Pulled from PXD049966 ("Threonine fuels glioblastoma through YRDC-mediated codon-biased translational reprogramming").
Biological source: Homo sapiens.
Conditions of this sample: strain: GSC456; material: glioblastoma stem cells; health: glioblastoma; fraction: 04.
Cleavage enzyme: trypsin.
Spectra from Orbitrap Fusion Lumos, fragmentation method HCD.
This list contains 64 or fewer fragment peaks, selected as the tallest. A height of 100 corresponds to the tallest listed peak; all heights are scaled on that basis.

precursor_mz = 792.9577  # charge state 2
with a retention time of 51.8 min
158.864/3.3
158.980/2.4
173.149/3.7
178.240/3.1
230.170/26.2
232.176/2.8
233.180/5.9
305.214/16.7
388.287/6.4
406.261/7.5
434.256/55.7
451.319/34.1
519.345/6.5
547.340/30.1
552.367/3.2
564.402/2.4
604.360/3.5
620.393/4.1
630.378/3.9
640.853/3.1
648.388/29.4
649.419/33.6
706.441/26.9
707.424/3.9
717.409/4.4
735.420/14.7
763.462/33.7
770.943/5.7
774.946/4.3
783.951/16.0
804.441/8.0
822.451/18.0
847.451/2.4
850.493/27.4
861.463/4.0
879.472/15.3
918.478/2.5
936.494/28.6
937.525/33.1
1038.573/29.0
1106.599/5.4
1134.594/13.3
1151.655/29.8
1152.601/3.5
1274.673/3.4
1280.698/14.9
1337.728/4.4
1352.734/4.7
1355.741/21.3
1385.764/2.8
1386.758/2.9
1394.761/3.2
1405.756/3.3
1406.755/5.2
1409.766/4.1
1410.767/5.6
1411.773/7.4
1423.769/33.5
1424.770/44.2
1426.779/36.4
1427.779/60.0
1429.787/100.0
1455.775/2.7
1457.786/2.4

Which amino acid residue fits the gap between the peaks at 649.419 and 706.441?
The step is 57.022; glycine (G) has residue mass 57.021 and matches it.

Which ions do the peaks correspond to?
451.319 = y1 +K[TMTpro] | 552.367 = y2 +T | 649.419 = y3 +P | 706.441 = y4 +G | 763.462 = y5 +G | 850.493 = y6 +S | 937.525 = y7 +S | 1038.573 = y8 +T | 1151.655 = y9 +L | 434.256 = b1 +[TMTpro]-E | 547.340 = b2 +L | 648.388 = b3 +T | 735.420 = b4 +S | 822.451 = b5 +S | 879.472 = b6 +G | 936.494 = b7 +G | 1134.594 = b9 +PT | 630.378 = b3-18 | 717.409 = b4-18 | 804.441 = b5-18 | 861.463 = b6-18 | 918.478 = b7-18 | 406.261 = a1 | 519.345 = a2 | 620.393 = a3 | 707.424 = a4 | 1106.599 = a9 | 783.951 = prec-18^2 | 305.214 = intact tag

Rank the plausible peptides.
- [TMTpro]-ELTSSGGPTK[TMTpro], 99%

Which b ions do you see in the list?
b1, b2, b3, b4, b5, b6, b7 and b9.

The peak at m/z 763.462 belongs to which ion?
m/z 763.462 represents y5, namely the last 5 residues (GGPTK), charge 1+.

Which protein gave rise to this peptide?
Nucleoporin SEH1 (SEH1L, Q96EE3), residues 256 to 265.

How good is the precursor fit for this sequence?
Theory gives m/z 792.9581; the error is then -0.5 ppm.